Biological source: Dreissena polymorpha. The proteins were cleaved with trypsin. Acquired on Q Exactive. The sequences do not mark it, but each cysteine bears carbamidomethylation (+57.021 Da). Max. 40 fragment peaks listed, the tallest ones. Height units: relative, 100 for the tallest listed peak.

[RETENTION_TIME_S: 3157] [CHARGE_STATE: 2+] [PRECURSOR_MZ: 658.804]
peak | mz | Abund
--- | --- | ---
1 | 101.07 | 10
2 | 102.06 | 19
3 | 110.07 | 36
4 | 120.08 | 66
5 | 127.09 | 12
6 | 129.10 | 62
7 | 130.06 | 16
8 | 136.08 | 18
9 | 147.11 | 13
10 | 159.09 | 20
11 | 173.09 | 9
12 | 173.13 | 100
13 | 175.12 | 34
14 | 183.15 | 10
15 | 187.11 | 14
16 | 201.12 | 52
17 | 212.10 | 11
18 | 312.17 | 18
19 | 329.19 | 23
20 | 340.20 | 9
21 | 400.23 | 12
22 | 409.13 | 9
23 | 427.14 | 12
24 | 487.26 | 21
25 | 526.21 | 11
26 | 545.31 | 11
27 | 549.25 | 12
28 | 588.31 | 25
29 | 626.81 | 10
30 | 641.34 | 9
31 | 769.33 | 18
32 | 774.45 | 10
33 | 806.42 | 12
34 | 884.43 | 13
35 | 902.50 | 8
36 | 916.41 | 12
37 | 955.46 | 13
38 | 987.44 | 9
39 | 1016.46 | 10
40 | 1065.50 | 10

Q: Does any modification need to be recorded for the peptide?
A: No, there is none to report.

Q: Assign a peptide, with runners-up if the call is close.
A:
* SLEAFGYDAESK	99%

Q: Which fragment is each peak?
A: 173.13 a2; 120.08 imm(F); 129.10 y1-H2O; 201.12 b2; 102.06 imm(E); 136.08 imm(Y); 769.33 y7; 147.11 y1; 549.25 y5; 916.41 y8; 987.44 y9